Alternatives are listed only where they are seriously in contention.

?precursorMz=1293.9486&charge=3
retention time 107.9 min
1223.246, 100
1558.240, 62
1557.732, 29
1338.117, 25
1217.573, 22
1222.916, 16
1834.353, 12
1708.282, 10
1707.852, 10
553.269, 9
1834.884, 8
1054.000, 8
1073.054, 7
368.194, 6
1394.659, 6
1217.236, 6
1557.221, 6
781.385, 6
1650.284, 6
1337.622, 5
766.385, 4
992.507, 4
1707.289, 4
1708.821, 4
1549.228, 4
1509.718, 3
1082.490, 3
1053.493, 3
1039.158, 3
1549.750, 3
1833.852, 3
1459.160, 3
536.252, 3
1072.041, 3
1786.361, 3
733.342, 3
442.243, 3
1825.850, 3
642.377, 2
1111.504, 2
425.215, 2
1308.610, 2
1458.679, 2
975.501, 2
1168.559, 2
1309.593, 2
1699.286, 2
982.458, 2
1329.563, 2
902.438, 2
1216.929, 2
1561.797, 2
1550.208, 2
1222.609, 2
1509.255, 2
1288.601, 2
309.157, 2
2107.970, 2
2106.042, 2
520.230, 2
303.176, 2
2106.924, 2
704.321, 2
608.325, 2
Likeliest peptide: NVPGVNGQPTQLPN[+0.9840]EIDAAC[+57.0215]PLERPEWDFTTEAGR
Estimated probability: 35%
Measured neutral mass: 3878.824 Da
Marked peaks: y3+ (303.176) | y7+ (781.385) | y9+ (1082.490) | y15++ (902.438) | y16++ (982.458) | y18++ (1053.493) | y23++ (1338.117) | y24++ (1394.659) | y25++ (1458.679) | y27++ (1557.732) | y29++ (1650.284) | y30++ (1707.289) | y33++ (1833.852) | y33+++ (1222.916) | b4+ (368.194) | b8+ (766.385) | y27-NH3++ (1549.228) | int. PGVNG (425.215) | y18++ 13C (1054.000) | y27++ 13C (1558.240) | y33++ 13C (1834.353)

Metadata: The biological source of the sample is Cricetulus griseus. Sample details: strain: CHO-K1 (monoclonal antibody producing); material: cells; medium: SFM-II; treatment: 37 °C (no shift). The proteins were cleaved with trypsin. Measured on Orbitrap Eclipse (HCD).